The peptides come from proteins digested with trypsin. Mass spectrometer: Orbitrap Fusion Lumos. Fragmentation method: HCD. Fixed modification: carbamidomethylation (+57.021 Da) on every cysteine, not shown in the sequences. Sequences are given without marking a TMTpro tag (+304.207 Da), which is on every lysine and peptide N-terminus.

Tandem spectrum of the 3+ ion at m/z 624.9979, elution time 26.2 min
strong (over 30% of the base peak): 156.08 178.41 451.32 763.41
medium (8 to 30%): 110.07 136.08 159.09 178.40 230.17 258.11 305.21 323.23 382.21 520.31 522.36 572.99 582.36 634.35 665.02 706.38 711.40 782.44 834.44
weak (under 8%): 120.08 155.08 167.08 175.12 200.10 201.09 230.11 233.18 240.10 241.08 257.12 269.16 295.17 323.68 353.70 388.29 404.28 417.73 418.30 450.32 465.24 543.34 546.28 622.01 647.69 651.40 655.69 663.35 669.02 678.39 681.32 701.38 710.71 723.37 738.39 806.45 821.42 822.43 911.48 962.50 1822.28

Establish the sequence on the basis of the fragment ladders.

Precursor neutral mass is 1871.972 Da (m/z 624.9979, charge state 3+).

From the C-terminus, the y series, with water plus one proton (19.018) as its origin:
y1 451.32: +432.30 = K(+304.21)
y2 582.36: +131.04 = M
y3 711.40: +129.04 = E
y4 782.44: +71.04 = A
y5 911.48: +129.04 = E
From the end of the y ladder to the whole peptide (MH+): 961.50 = a gap, left open

Take a proton (1.007) as the start and read the b series from the N-terminus:
b? 520.31: +519.30 = maybe N + T, or Q + S, after taking off the terminal +304.21; order not shown
b? 706.38: +186.07 = W
b? 763.41: +57.03 = G
b? 834.44: +71.03 = A
b? 962.50: +128.06 = Q

These singly charged ions give only part of the sequence: [519.30]WGAQEAEMK.

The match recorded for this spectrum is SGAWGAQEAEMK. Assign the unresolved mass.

The gap of 519.30 is (+304.21)-SGA, calculated 519.298.
Whole peptide: calculated 1871.970 Da, measured 1871.972.

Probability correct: 0.99
Interpreted peaks: {"Imm-W": 159.09, "internal GAQ": 257.12, "tag ion": 305.21, "y1": 451.32, "b3": 520.31, "y2": 582.36, "a4": 678.39, "b4": 706.38, "y3": 711.40, "b5": 763.41, "y4": 782.44, "a6": 806.45, "b6": 834.44, "y5": 911.48, "b7": 962.50}